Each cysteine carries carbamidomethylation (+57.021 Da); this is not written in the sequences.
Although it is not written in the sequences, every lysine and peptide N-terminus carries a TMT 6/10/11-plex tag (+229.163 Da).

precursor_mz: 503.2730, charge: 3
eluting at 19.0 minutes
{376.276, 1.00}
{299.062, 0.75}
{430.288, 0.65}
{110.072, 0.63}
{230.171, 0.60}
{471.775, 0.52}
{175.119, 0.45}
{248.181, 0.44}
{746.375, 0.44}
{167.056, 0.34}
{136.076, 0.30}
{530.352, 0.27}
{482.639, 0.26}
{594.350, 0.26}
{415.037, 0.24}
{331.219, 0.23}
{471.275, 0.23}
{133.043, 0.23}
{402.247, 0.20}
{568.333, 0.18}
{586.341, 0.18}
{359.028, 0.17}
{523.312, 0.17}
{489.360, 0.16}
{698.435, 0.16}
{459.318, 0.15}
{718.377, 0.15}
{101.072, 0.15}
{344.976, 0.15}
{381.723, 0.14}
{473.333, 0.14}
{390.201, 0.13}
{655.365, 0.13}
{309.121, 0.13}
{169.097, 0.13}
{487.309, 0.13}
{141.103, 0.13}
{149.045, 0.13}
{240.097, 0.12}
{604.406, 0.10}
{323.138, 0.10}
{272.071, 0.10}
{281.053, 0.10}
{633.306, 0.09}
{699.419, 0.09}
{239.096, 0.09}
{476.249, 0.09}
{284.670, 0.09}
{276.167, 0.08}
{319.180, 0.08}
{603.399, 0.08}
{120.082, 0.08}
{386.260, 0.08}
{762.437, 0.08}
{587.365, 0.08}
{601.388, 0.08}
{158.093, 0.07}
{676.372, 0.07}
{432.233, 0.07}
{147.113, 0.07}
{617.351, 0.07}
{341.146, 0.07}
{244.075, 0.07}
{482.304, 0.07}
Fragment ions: 376.28: y1, 523.31: y2, 594.35: y3, 762.44: y5, 381.72: y5++, 586.34: b4, 746.38: b5, 530.35: y3-CH4SO, 601.39: y4-CH4SO, 568.33: b4-H2O, 718.38: a5, 133.04: Imm-C(cam), 230.17: tag ion
Candidates, best first:
1. ATPSCPAAM[+15.9949]K (98%)
Modifications: oxidation on M9
Share of listed intensity explained: 29%
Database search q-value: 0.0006
Organism: Rattus norvegicus
Neutral mass: 1506.797 Da
Order not shown by the fragments: A1-S4, P6-A7

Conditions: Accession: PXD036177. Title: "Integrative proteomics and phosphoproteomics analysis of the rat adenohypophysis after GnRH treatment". Derived from Rattus norvegicus. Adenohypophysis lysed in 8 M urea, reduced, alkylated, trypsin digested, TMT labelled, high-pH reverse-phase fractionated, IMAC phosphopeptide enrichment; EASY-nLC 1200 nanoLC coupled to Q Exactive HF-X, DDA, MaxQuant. Digest: trypsin. Tandem mass spectra were obtained by HCD.